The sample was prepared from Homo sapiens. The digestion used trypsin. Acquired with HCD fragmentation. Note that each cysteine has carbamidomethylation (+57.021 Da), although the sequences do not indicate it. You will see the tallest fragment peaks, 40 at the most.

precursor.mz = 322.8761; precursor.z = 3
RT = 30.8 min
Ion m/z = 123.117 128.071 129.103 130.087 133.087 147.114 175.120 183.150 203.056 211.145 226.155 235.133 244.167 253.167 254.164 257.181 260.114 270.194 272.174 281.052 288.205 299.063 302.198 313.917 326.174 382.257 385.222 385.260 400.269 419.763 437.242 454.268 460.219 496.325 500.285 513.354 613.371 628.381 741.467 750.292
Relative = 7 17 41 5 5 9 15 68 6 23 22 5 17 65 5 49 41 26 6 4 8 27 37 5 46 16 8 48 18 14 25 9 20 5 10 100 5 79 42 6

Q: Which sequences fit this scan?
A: PKLN[+0.9840]LKPR, confident, 98%

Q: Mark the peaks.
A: y1 (175.120), b2 (226.155), y2-H2O (254.164), y4^2+ (257.181), y2 (272.174), y3-H2O (382.257), y3 (400.269), b4-NH3 (437.242), b4 (454.268), y4-NH3 (496.325), y4 (513.354), y5 (628.381), y6 (741.467)

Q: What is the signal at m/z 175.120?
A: At m/z 175.120: y1, corresponding to the last residue (R), charge 1+.

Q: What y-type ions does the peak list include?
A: y1, y2, y3, y4, y5 and y6.

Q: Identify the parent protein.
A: Eukaryotic translation initiation factor 4B (EIF4B, P23588), residues 332 to 339.

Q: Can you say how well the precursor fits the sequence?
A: A theoretical m/z of 322.8747 puts the error at +4.4 ppm.